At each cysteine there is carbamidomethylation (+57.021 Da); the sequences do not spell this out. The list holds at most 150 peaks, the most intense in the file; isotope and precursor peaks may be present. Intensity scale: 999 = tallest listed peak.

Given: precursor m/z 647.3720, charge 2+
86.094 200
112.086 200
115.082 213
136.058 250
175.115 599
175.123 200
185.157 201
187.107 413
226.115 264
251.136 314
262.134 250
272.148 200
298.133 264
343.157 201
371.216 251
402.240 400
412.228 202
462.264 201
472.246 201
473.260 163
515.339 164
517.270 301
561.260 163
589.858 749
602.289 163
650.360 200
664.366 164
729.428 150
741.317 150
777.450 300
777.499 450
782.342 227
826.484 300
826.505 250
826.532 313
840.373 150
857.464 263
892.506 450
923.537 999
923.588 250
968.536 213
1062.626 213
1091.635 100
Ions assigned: 86.094 [imm L/I], 112.086 [imm R-NH3], 187.107 [a2+], 402.240 [y3+], 462.264 [y8++], 517.270 [y4+], 589.858 [y10++], 664.366 [b6+], 729.428 [y6+], 777.450 [b7+], 826.484 [y7+], 892.506 [b8+], 923.537 [y8+], 1062.626 [y9-NH3+]
Call: DVRPPVIDQVR (very high)
PTMs: none
Molecular formula: C56H96N18O17
Calculated mass: 1292.7201 Da
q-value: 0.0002
Source protein: Inosose dehydratase (iolE, A6THJ4)
Location: 218-228
Taxon: Klebsiella pneumoniae
Measured neutral mass: 1292.729 Da
Order not shown by the fragments: V2-R3, Q9-R11

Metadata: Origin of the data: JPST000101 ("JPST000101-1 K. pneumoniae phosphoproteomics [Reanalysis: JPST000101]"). Material from Klebsiella pneumoniae was analysed. Recorded for this sample: extract: phosphopeptide enrichment. Enzymatic digestion was performed using trypsin. Recorded on TripleTOF 5600.